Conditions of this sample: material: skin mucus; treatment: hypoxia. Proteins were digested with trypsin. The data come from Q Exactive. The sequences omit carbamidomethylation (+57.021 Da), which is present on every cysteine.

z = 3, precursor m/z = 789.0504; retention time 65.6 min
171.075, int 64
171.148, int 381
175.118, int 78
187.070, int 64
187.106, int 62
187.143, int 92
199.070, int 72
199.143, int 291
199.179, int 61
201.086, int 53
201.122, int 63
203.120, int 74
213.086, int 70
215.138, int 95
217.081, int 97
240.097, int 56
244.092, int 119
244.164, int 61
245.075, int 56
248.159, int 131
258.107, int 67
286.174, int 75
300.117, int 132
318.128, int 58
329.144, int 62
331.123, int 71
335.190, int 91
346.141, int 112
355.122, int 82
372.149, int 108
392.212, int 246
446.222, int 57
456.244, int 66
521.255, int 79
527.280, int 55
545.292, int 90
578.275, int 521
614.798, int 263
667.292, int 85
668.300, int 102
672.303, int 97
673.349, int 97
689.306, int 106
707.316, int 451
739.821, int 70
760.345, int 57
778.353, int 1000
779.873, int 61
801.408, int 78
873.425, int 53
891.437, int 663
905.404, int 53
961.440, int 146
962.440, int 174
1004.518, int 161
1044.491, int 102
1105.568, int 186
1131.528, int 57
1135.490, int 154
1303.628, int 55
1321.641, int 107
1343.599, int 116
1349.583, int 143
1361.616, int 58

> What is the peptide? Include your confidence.
VVSSTAQQDQSETLLAEGEGSTK
Estimated confidence: 99%

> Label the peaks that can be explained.
171.148: a2, 187.070: int EG, 187.106: int VS, 187.143: int TL-CO, 199.070: int SE-H2O, 199.143: b2, 201.086: int AE, 215.138: int TL, 217.081: int SE, 240.097: int AEG-H2O, 244.092: int QD, 248.159: y2, 258.107: int AEG, 286.174: b3, 300.117: int SET-H2O, 318.128: int SET, 331.123: int DQS, 335.190: y3, 372.149: int QQD, 392.212: y4, 446.222: y9²⁺, 456.244: b5-H2O, 521.255: y5, 527.280: b6-H2O, 545.292: b6, 578.275: y6, 673.349: b7, 689.306: y7-H2O, 707.316: y7, 760.345: y8-H2O, 778.353: y8, 801.408: b8, 873.425: y9-H2O, 891.437: y9, 1004.518: y10, 1044.491: b10, 1105.568: y11, 1131.528: b11, 1303.628: y13-H2O, 1321.641: y13, 1343.599: b13-H2O, 1361.616: b13